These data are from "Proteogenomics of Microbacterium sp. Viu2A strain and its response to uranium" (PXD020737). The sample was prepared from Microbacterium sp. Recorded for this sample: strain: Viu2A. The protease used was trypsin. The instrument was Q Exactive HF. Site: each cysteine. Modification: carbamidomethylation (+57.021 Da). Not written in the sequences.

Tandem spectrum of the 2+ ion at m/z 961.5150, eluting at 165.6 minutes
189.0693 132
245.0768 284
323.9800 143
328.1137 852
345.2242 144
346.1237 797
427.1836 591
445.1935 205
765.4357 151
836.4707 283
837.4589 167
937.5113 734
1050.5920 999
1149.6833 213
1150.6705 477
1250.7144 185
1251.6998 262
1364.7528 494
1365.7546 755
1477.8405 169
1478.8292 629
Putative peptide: DETVLNTVLTAAYSVLGR (0.99)
Formula: C84H140N22O29 | Theoretical neutral mass: 1921.0157 Da | Precursor mass error: -0.1 ppm | Explained intensity: 77% | Cleavages seen: 10 of 17 | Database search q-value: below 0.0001 | Precursor neutral mass: 1921.015 Da | Residues whose order the peaks leave open: D1-E2, T7-V8, A12-V15, L16-R18
Fragment annotation: 245.08 b2 | 328.11 b3-18 | 345.22 y3 | 346.12 b3 | 427.18 b4-18 | 445.19 b4 | 765.44 y7 | 836.47 y8 | 937.51 y9 | 1050.59 y10 | 1250.71 y12 | 1364.75 y13 | 1365.75 y13 iso1 | 1477.84 y14